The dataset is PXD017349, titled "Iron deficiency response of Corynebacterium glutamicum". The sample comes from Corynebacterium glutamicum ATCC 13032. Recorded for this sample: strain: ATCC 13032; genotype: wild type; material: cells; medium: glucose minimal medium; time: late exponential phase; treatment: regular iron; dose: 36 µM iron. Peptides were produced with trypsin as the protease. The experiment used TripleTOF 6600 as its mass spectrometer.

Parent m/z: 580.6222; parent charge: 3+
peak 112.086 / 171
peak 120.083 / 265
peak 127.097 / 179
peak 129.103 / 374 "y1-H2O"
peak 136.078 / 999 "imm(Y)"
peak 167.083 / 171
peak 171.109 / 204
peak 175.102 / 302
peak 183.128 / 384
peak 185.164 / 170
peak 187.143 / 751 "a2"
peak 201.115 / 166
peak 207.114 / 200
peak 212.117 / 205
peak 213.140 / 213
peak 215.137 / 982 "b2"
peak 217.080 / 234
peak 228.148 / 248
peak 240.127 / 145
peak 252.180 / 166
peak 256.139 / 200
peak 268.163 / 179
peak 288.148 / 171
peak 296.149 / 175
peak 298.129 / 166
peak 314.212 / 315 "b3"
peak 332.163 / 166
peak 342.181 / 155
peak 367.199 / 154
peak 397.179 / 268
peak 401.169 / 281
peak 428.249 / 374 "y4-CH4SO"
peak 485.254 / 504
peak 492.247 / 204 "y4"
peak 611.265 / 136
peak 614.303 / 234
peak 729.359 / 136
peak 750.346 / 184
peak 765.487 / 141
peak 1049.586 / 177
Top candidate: TLVISEAYANEGPTM(+15.99)K - low